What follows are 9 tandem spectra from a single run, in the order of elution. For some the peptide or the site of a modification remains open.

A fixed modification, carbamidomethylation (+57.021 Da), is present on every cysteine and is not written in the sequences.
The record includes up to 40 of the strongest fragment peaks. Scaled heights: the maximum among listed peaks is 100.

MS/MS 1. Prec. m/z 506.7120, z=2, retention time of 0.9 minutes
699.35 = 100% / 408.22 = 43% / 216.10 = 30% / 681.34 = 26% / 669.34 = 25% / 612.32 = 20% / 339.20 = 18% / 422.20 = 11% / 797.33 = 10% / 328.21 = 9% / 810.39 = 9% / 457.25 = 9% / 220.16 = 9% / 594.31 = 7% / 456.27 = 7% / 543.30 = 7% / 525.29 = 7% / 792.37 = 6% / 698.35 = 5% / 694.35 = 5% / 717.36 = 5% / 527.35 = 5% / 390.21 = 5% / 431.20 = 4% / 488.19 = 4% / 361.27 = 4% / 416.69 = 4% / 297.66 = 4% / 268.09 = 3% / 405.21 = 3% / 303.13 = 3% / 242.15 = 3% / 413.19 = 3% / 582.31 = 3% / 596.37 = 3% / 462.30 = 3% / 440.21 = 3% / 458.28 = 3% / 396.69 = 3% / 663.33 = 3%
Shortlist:
* SQSS(ph)SQFR(+6) 80%
* SQSSS(ph)QFR(+6) 15%
Same sequence; the site is what is uncertain.
Peak annotations for the first candidate: b2 = 216.10; b3 = 303.13; y2 = 328.21; y3 = 456.27; y4-H2O = 525.29; y4 = 543.30; y5-H3PO4 = 612.32; y6-H3PO4 = 699.35; y6 = 797.33

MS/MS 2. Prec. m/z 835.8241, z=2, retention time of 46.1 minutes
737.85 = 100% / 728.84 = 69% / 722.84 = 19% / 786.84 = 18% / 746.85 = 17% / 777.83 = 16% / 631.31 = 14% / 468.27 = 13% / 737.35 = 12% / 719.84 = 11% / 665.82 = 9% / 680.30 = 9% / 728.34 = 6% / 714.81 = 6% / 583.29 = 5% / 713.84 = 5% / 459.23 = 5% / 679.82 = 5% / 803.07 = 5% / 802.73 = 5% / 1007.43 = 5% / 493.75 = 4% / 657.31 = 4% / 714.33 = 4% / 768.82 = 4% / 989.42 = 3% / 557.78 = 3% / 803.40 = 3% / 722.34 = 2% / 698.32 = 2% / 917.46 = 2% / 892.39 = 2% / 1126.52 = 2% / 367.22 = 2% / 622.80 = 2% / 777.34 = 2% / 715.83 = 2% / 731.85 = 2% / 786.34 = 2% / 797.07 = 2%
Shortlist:
* GSS(ph)FQS(ph)GR(+6)DDTWR(+6) 95%
Peak annotations: y2 = 367.22; y7 2+ = 459.23; y3 = 468.27; y8-H3PO4 2+ = 493.75; y9-H3PO4 2+ = 557.78; y4 = 583.29; y10-H3PO4 2+ = 631.31; y10 2+ = 680.30; y5 = 698.32; y11-H3PO4 2+ = 714.81; precursor-H3PO4 2+ = 786.84; y7 = 917.46

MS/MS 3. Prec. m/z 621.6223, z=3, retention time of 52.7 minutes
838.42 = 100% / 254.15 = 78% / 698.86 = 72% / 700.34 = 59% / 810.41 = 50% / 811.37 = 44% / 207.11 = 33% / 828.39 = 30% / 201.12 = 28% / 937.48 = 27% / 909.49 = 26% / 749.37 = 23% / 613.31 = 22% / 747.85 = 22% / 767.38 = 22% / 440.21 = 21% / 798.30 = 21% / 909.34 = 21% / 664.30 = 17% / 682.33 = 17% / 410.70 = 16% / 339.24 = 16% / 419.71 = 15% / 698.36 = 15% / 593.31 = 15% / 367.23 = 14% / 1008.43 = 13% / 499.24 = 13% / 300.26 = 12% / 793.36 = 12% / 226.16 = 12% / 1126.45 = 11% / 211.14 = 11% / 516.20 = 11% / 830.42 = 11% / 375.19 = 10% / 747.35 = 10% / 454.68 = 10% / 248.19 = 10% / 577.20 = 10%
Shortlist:
* GR(+6)FPESSAVQSSS(ph)FER(+6) 55%
* GR(+6)FPESSAVQSS(ph)SFER(+6) 35%
* something unlisted 10%
Same sequence; the site is what is uncertain.
Peak annotations for the first candidate: b7-H2O 2+ = 375.19; b8-H2O 2+ = 410.70; b8 2+ = 419.71; y7-H2O 2+ = 454.68; b5 = 593.31; y5-H3PO4 = 613.31; y6-H3PO4 = 700.34; b7-H2O = 749.37; b7 = 767.38; y7-H3PO4 = 828.39; b8 = 838.42; y7-NH3 = 909.34; a9 = 909.49; b9 = 937.48

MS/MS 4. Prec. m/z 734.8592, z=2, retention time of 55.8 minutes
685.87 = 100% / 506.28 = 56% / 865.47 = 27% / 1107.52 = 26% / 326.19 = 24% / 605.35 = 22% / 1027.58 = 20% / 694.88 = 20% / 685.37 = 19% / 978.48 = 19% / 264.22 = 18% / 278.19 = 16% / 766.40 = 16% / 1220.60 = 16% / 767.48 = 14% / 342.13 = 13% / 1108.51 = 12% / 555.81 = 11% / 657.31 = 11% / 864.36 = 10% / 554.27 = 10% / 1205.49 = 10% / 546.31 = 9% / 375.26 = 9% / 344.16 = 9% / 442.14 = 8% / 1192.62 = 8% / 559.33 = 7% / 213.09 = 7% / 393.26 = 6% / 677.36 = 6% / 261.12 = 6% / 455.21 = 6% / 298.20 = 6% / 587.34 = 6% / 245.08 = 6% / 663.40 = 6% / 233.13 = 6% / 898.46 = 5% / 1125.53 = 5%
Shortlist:
* R(+6)YPT(ph)PYPDELK(+4) 50%
* something unlisted 50%
Peak annotations: internal PD = 213.09; internal YP-CO = 233.13; internal DE = 245.08; internal YP = 261.12; y2 = 264.22; a2 = 298.20; b2 = 326.19; internal PDE = 342.13; y3-H2O = 375.26; y3 = 393.26; internal YPT(ph) = 442.14; internal PDEL = 455.21; b4-H3PO4 = 506.28; b9-H3PO4 2+ = 554.27; y5-H2O = 587.34; y5 = 605.35; precursor-H3PO4 2+ = 685.87; b6-H3PO4 = 766.40; b6 = 864.36; y7 = 865.47; b8-H3PO4 = 978.48; b9-H3PO4 = 1107.52; y9-H2O = 1125.53; b9 = 1205.49; b10-H3PO4 = 1220.60

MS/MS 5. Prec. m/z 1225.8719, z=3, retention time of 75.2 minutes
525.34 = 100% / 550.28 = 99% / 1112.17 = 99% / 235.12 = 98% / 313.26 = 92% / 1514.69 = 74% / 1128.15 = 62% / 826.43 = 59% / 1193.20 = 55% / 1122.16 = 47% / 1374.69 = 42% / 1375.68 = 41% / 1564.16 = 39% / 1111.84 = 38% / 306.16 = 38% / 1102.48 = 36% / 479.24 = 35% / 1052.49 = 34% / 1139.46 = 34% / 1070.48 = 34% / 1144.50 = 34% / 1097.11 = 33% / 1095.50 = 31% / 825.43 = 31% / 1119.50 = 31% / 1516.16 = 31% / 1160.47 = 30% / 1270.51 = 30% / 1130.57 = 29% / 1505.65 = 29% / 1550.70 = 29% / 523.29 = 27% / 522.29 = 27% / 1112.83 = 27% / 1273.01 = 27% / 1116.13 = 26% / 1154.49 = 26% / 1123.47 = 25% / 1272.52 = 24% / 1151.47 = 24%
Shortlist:
* MLPHAPGVQMQAIPEDAVHEDS(ph)GDEDGEDPDK(+4)R(+6) 60%
* something unlisted 40%
Peak annotations: internal PHA = 306.16; y2 = 313.26; b4 = 479.24; y4 = 525.34; b5 = 550.28; y7 = 826.43; y9-H2O = 1052.49; y20-H3PO4 2+ = 1102.48; y31 3+ = 1144.50; y20 2+ = 1151.47; precursor-H3PO4 3+ = 1193.20; b13 = 1374.69; y28-H3PO4 2+ = 1514.69

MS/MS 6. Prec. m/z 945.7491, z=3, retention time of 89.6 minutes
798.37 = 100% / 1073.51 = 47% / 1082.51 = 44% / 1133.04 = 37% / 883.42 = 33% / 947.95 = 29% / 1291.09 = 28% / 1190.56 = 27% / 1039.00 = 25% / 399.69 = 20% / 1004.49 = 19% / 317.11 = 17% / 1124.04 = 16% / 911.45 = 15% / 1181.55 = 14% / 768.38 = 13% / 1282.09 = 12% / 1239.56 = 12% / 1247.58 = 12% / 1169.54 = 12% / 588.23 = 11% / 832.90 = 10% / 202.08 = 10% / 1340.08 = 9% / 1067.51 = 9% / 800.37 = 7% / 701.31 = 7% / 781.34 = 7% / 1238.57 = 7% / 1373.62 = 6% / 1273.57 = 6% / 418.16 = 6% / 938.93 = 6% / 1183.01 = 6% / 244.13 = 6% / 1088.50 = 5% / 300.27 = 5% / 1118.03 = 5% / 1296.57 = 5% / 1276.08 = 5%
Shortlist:
* GVSNDTSS(ph)LETER(+6)GFEELPLCSCR(+6) 90%
* GVSNDTS(ph)SLETER(+6)GFEELPLCSCR(+6) 5%
Same sequence; the site is what is uncertain.
Peak annotations for the first candidate: internal SN = 202.08; b3 = 244.13; internal SND = 317.11; y6 2+ = 399.69; internal SNDT = 418.16; y4 = 588.23; y5 = 701.31; y12 2+ = 768.38; y6-NH3 = 781.34; y6 = 798.37; y13 2+ = 832.90; y14 2+ = 883.42; y7 = 911.45; y15-H2O 2+ = 938.93; y15 2+ = 947.95; y16 2+ = 1004.49; y17-H3PO4 2+ = 1039.00; y18-H3PO4 2+ = 1082.51; y19-H3PO4 2+ = 1133.04; y9 = 1169.54; y20-H3PO4 2+ = 1190.56; y20 2+ = 1239.56; y21-H3PO4 2+ = 1247.58; y22-H3PO4 2+ = 1291.09; y21 2+ = 1296.57; y22 2+ = 1340.08; y11 = 1373.62

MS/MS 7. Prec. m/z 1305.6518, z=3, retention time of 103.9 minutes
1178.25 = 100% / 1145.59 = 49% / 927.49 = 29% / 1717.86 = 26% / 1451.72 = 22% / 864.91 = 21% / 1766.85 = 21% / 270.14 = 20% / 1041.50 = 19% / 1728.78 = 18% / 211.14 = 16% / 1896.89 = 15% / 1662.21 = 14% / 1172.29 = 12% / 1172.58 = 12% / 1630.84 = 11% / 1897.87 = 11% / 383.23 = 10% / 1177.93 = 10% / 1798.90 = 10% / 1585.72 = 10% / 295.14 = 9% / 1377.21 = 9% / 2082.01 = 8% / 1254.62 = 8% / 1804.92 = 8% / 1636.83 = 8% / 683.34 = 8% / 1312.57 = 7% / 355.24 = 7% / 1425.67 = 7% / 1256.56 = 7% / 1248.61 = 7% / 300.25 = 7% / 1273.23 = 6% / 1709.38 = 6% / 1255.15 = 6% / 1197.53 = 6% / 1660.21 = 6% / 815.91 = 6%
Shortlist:
* TAPLPPASQTTPLQMALN(deam)GKPAPPPQSQS(ph)PEVEQLGR 60%
* something unlisted 40%
Peak annotations: internal PL = 211.14; b3 = 270.14; a4 = 355.24; b4 = 383.23; y15-H3PO4 2+ = 815.91; y15 2+ = 864.91; y8 = 927.49; y19 2+ = 1041.50; b12-NH3 = 1145.59; y26 2+ = 1425.67; y15-H3PO4 = 1630.84; y33-H3PO4 2+ = 1717.86; y15 = 1728.78; y33 2+ = 1766.85; y17-H3PO4 = 1798.90; y17 = 1896.89; y19 = 2082.01

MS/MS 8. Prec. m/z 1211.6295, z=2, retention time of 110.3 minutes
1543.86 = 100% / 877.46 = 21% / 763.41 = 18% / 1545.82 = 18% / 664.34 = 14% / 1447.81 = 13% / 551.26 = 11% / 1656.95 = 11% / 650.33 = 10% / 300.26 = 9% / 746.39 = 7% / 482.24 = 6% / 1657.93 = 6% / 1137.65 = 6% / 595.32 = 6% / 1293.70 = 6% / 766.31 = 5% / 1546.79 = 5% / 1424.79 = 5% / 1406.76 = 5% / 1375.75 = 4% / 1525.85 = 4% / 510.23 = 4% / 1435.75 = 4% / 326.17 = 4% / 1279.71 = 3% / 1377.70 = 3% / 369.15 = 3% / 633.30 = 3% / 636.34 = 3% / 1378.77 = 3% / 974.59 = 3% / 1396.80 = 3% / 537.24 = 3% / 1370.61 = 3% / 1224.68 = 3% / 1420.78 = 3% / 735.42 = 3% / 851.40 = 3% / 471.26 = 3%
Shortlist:
* VSS(ph)QGNLIPAR(+6)PAPAPPLYSSLT 30%
* VS(ph)SQGNLIPAR(+6)PAPAPPLYSSLT 30%
* something unlisted 40%
Same sequence; the site is what is uncertain.
Peak annotations for the first candidate: internal PPLY = 471.26; b7 = 766.31; y8 = 877.46; b13-H3PO4 = 1279.71; b13 = 1377.70; b15-H3PO4 = 1447.81; y15-H2O = 1525.85; y15 = 1543.86; y16 = 1656.95

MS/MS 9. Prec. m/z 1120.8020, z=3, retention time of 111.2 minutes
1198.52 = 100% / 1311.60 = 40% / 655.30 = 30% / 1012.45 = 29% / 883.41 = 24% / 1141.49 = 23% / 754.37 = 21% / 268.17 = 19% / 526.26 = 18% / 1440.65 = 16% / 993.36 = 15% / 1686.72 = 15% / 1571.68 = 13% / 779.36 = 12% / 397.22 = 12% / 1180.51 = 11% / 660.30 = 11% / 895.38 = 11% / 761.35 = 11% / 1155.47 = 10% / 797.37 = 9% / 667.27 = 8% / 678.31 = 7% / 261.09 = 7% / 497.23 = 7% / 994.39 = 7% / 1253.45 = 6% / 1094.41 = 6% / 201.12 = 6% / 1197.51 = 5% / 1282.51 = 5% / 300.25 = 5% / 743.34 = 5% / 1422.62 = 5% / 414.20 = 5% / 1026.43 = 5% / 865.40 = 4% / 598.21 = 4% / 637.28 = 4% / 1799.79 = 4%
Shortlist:
* SISGSTYTPS(ph)EAGNELDMELGEEEVEEESR(+6) 90%
Peak annotations: b2 = 201.12; internal ME = 261.09; y2 = 268.17; y3 = 397.22; b5-H2O = 414.20; y4 = 526.26; y5 = 655.30; b7-H2O = 678.31; y6 = 754.37; b8-H2O = 779.36; b8 = 797.37; y7-H2O = 865.40; y7 = 883.41; y8 = 1012.45; y9 = 1141.49; y10-H2O = 1180.51; y10 = 1198.52; y22 2+ = 1282.51; y11 = 1311.60; y12 = 1440.65; y13 = 1571.68; y14 = 1686.72; y15 = 1799.79

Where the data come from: Organism of origin: Homo sapiens. Sample details: strain: Jurkat (CD22BBz CAR clone) co-incubated with NALM6; material: cells; time: 15 min co-incubation; extract: phosphopeptides (TiO2 and Fe-NTA enrichment); fraction: high pH fraction 5. The proteins underwent trypsin digestion. Mass spectrometer Q Exactive HF-X, fragmentation HCD.